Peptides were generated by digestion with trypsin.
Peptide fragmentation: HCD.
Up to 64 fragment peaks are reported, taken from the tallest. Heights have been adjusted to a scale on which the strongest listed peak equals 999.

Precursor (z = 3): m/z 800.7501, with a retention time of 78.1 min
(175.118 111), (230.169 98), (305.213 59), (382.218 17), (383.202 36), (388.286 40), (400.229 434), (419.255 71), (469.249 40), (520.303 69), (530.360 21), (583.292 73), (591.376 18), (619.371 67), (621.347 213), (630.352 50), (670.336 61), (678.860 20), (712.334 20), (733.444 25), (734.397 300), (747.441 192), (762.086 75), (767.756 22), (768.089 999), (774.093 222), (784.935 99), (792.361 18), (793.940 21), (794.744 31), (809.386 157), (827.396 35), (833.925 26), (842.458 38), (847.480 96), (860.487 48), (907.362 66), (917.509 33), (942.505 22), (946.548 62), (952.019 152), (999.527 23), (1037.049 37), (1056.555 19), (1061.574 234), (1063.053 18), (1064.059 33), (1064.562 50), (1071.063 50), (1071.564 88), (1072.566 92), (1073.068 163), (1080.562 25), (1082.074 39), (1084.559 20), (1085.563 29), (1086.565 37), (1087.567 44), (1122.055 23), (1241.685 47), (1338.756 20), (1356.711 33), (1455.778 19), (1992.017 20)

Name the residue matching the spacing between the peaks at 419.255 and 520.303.
With a residue mass of 101.048, threonine (T) matches the gap of 101.048.

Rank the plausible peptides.
1. (tmtpro)-NTVDIVDK(tmtpro)PENS(ph)PQR (firm)

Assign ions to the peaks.
mz,ion
175.12,y1
305.21,tag ion
382.22,y3-H2O
383.20,y3-NH3
400.23,y3
419.26,b1
469.25,y4-H3PO4
520.30,b2
530.36,K(tmtpro)P internal
583.29,y5-H3PO4
591.38,a3
619.37,b3
621.35,y8-H3PO4^2
670.34,y8^2
678.86,y9-H3PO4^2
712.33,y6-H3PO4
734.40,b4
747.44,b8^2
768.09,parent-H3PO4^3
784.94,y11-H3PO4^2
794.74,parent-H2O^3
809.39,y7-H3PO4
833.93,y11^2
847.48,b5
860.49,b10^2
907.36,y7
917.51,b11^2
942.51,y14-H3PO4^2
946.55,b6
952.02,b12-H3PO4^2
1061.57,b7
1241.69,y8-H3PO4
1356.71,y9-H3PO4
1455.78,y10-H3PO4

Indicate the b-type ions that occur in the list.
b1, b2, b3, b4, b5, b6, b7, b8, b10 and b11.